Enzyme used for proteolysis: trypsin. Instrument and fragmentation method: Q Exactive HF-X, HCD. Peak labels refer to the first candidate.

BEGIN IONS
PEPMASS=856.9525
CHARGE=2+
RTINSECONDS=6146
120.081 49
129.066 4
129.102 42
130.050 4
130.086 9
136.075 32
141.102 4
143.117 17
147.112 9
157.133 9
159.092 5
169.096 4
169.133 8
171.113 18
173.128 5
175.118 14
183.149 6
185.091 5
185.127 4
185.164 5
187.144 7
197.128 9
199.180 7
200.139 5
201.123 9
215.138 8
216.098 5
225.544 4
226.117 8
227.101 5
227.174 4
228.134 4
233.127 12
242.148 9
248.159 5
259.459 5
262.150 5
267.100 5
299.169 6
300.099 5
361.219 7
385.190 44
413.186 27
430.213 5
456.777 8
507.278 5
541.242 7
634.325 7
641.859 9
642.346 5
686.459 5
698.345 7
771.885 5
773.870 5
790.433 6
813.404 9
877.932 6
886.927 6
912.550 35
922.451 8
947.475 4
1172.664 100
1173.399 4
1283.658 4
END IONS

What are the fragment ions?
175.118: y1
262.150: y2
361.219: y3
686.459: y6
912.550: y8
456.777: y8++
1172.664: y10
300.099: b3
413.186: b4
541.242: b5
641.859: y11-H2O++
642.346: y11-NH3++
385.190: a4
299.169: internal GLQ
430.213: internal MGLQ
136.075: Imm-Y

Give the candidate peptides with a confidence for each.
(pyro)-QMGLQPYPEILVVSR (prob. 99%)

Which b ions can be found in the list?
b3, b4 and b5.

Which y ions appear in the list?
y1, y2, y3, y6, y8 and y10.